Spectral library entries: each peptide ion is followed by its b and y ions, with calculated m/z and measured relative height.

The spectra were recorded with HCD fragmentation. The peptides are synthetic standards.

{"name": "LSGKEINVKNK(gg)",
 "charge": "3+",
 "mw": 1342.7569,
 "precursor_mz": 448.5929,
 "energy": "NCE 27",
 "Mz": [201.123, 261.156, 301.685, 371.708, 375.199, 386.240, 485.290, 503.294, 542.311, 543.817, 572.328, 602.362, 615.844, 628.366, 716.405, 742.409, 829.489, 841.478, 958.532, 969.573],
 "intensity": [190, 120, 10, 30, 90, 20, 20, 130, 60, 490, 270, 80, 1000, 40, 70, 50, 30, 30, 30, 10],
 "label": ["b(2)", "y(1)", "y(4) 2+", "b(7) 2+", "y(2)", "b(4)", "b(9) 2+", "y(3)", "b(10) 2+", "y(8) 2+", "y(9) 2+", "y(4)", "y(10) 2+", "b(6)", "y(5)", "b(7)", "y(6)", "b(8)", "y(7)", "b(9)"]}

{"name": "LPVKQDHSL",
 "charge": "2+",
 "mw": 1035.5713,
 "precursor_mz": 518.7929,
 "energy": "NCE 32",
 "Mz": [110.071, 132.102, 211.144, 219.134, 310.213, 356.193, 364.190, 409.730, 413.725, 438.307, 453.246, 462.251, 471.220, 599.278, 681.393, 727.373, 818.452, 826.442, 905.484, 923.495],
 "intensity": [20, 30, 150, 100, 50, 90, 30, 100, 50, 20, 340, 1000, 40, 80, 30, 340, 50, 270, 30, 200],
 "label": ["Imm-H", "y(1)", "b(2)", "y(2)", "b(3)", "y(3)", "y(6) 2+", "b(7) 2+", "y(7) 2+", "b(4)", "b(8) 2+", "y(8) 2+", "y(4)", "y(5)", "b(6)", "y(6)", "b(7)", "y(7)", "b(8)", "y(8)"]}

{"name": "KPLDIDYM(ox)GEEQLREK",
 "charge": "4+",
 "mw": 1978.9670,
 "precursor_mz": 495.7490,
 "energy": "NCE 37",
 "Mz": [147.113, 226.155, 276.155, 337.203, 339.239, 401.725, 432.257, 433.540, 454.266, 466.246, 494.757, 545.341, 567.350, 568.274, 649.806, 673.399, 682.377, 707.319, 802.442, 845.440, 931.484, 988.506],
 "intensity": [440, 210, 80, 30, 240, 240, 350, 30, 880, 110, 1000, 450, 510, 280, 80, 470, 950, 30, 580, 340, 90, 350],
 "label": ["y(1)", "b(2)", "y(2)", "y(5) 2+", "b(3)", "y(6) 2+", "y(3)", "y(10) 3+", "b(4)", "y(7) 2+", "y(8) 2+", "y(4)", "b(5)", "y(9) 2+", "y(10) 2+", "y(5)", "b(6)", "y(11) 2+", "y(6)", "b(7)", "y(7)", "y(8)"]}

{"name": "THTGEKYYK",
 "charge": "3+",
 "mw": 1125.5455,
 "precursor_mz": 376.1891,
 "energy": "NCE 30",
 "Mz": [147.113, 239.114, 310.176, 340.162, 397.183, 444.727, 473.239, 526.226, 601.334, 787.398],
 "intensity": [690, 1000, 620, 130, 140, 320, 540, 140, 110, 150],
 "label": ["y(1)", "b(2)", "y(2)", "b(3)", "b(4)", "y(7) 2+", "y(3)", "b(5)", "y(4)", "y(6)"]}

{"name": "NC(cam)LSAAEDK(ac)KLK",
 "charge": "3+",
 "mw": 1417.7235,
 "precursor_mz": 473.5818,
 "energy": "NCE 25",
 "Mz": [147.113, 260.197, 275.081, 279.702, 337.216, 388.165, 401.737, 437.256, 472.774, 516.290, 558.397, 572.832, 636.816, 652.848, 673.424, 802.467, 873.504, 944.541, 1031.573],
 "intensity": [50, 20, 240, 60, 30, 40, 40, 180, 200, 1000, 20, 860, 10, 230, 70, 70, 60, 40, 40],
 "label": ["y(1)", "y(2)", "b(2)", "y(4) 2+", "y(5) 2+", "b(3)", "y(6) 2+", "y(7) 2+", "y(8) 2+", "y(9) 2+", "y(4)", "y(10) 2+", "b(11) 2+", "y(11) 2+", "y(5)", "y(6)", "y(7)", "y(8)", "y(9)"]}

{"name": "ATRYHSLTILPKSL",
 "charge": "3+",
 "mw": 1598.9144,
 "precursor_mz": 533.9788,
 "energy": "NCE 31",
 "Mz": [110.071, 132.102, 173.092, 219.134, 279.186, 315.161, 329.193, 347.229, 358.677, 415.219, 444.282, 465.743, 492.257, 522.285, 557.366, 578.827, 627.354, 629.315, 670.450, 716.347, 734.917, 771.497, 829.432, 884.582, 930.479, 971.614, 1043.563, 1156.647],
 "intensity": [30, 120, 10, 450, 20, 380, 30, 110, 820, 320, 1000, 730, 30, 400, 300, 250, 30, 310, 100, 180, 20, 200, 70, 50, 100, 10, 90, 230],
 "label": ["Imm-H", "y(1)", "b(2)", "y(2)", "y(5) 2+", "b(5) 2+", "b(3)", "y(3)", "b(6) 2+", "b(7) 2+", "y(4)", "b(8) 2+", "b(4)", "b(9) 2+", "y(5)", "b(10) 2+", "b(11) 2+", "b(5)", "y(6)", "b(6)", "b(13) 2+", "y(7)", "b(7)", "y(8)", "b(8)", "y(9)", "b(9)", "b(10)"]}

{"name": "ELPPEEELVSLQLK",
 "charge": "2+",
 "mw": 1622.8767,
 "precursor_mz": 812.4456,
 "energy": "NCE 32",
 "Mz": [147.113, 243.134, 260.197, 388.255, 501.340, 588.372, 642.856, 687.440, 691.382, 695.325, 800.524, 929.567, 1058.609, 1187.652, 1284.705, 1381.757],
 "intensity": [40, 30, 50, 10, 10, 60, 110, 30, 1000, 30, 20, 20, 30, 20, 80, 30],
 "label": ["y(1)", "b(2)", "y(2)", "y(3)", "y(4)", "y(5)", "y(11) 2+", "y(6)", "y(12) 2+", "b(6)", "y(7)", "y(8)", "y(9)", "y(10)", "y(11)", "y(12)"]}

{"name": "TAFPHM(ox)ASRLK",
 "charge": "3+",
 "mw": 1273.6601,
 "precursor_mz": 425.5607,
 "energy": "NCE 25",
 "Mz": [147.113, 173.092, 320.160, 361.205, 429.734, 478.261, 503.330, 551.795, 574.367, 587.313, 721.403, 858.461, 955.514],
 "intensity": [10, 370, 30, 30, 780, 1000, 20, 960, 70, 350, 70, 30, 10],
 "label": ["y(1)", "b(2)", "b(3)", "y(6) 2+", "y(7) 2+", "y(8) 2+", "y(4)", "y(9) 2+", "y(5)", "y(10) 2+", "y(6)", "y(7)", "y(8)"]}

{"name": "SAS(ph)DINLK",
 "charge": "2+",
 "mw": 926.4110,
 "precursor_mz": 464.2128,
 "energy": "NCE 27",
 "Mz": [147.113, 159.076, 244.166, 260.197, 326.075, 374.240, 420.697, 441.102, 487.324, 602.351, 668.229, 769.349, 781.313, 840.386],
 "intensity": [400, 900, 20, 240, 50, 430, 130, 80, 420, 360, 20, 1000, 20, 30],
 "label": ["y(1)", "b(2)", "y(4) 2+", "y(2)", "b(3)", "y(3)", "y(7) 2+", "b(4)", "y(4)", "y(5)", "b(6)", "y(6)", "b(7)", "y(7)"]}